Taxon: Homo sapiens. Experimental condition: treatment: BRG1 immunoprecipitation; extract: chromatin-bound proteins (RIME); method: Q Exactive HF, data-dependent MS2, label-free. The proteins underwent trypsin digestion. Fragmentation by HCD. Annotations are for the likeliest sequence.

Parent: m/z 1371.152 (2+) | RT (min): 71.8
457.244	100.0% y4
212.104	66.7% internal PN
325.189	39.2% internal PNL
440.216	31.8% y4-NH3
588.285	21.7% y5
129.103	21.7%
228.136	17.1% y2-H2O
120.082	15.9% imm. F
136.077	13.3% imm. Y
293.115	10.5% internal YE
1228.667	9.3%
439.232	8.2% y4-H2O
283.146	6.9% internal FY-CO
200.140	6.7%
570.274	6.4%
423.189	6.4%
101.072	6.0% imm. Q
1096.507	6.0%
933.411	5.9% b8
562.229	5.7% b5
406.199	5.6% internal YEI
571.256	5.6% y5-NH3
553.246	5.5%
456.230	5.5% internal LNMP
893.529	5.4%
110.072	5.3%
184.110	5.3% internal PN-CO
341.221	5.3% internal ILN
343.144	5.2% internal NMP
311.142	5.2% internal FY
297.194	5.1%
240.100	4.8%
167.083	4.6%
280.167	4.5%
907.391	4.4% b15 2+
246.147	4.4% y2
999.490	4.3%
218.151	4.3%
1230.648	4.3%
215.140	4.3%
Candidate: ADNNFNKEQQNAFYEILNMPNLN
Chance of being right: 0.90
PTMs: none
Chemical formula: C119H177N33O40S
Monoisotopic mass: 2740.2551 Da
Intensity explained: 78%
Cleavages seen: 6 of 22
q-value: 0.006
Source protein: Immunoglobulin G-binding protein A (spa, P38507)
Residues: 154-176
Organism: Staphylococcus aureus
Specificity: one end was not made by the enzyme
Order taken from the database: A1-F5, N6-E8, Q9-E15, I16-N18, P20-N21, L22-N23